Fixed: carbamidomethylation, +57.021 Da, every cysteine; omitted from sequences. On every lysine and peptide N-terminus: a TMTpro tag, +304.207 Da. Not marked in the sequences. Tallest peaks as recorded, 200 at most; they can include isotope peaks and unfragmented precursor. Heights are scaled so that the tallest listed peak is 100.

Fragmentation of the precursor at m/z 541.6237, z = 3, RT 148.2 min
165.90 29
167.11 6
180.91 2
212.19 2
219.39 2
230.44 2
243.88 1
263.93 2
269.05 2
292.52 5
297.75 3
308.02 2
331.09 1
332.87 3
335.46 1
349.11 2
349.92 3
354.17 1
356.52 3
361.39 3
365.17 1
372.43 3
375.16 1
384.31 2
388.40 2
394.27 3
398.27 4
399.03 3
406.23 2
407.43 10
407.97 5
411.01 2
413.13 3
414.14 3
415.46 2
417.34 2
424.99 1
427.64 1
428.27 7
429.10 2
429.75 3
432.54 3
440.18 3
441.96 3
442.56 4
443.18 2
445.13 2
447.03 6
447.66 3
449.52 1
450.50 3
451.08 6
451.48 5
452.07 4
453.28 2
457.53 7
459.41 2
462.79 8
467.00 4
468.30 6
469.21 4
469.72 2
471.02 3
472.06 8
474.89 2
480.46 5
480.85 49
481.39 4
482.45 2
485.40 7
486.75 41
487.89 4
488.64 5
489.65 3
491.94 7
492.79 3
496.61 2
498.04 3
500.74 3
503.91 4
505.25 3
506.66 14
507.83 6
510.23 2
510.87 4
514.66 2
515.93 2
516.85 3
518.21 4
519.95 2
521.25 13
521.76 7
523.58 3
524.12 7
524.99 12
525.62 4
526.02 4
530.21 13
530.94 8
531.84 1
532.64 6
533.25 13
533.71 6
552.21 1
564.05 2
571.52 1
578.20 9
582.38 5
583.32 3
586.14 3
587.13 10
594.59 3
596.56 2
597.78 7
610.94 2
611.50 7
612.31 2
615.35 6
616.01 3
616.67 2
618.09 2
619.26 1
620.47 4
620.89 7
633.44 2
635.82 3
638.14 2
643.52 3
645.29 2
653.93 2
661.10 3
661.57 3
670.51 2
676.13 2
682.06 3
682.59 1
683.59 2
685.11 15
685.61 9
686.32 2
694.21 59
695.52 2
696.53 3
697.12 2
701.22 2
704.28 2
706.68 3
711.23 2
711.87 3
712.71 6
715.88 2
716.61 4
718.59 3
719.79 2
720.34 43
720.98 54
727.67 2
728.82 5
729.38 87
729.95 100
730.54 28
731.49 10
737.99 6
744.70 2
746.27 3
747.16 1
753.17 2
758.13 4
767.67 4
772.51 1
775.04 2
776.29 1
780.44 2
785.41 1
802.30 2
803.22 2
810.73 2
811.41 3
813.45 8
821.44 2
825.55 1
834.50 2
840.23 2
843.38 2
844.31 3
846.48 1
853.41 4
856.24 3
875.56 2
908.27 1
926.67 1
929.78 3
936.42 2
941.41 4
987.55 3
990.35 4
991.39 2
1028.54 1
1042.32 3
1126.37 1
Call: YFPTQALNFAF [90%]
Precursor mass error: +1.7 ppm
Bonds covered: 7 of 10
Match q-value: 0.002
Observed mass: 1621.849 Da
Specificity: one end was not made by the enzyme
Residues whose order the peaks leave open: P3-T4, L7-F9
Fragment ions: 165.90 = y1; 407.43 = b4^2+; 468.30 = b1; 506.66 = b6^2+; 615.35 = b2; 685.11 = b9-H2O^2+; 694.21 = b9^2+; 720.34 = b10-H2O^2+; 729.38 = b10^2+; 813.45 = b4; 941.41 = b5

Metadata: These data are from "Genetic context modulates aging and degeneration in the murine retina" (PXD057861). The sample analysed here came from Mus musculus. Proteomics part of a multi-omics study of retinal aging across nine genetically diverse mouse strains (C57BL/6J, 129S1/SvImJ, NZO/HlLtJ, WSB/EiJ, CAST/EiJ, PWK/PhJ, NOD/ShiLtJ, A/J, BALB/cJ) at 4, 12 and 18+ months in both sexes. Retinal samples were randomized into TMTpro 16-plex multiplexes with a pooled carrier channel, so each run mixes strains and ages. The sample: material: retina; mixed conditions: nine mouse strains at 4, 12 and 18 months, both sexes, plus pooled carrier channel. Enzymatic digestion was performed using trypsin. The instrument in this experiment was Orbitrap Eclipse; ions were fragmented by CID. The fragment scans are low resolution (about ±0.5 m/z).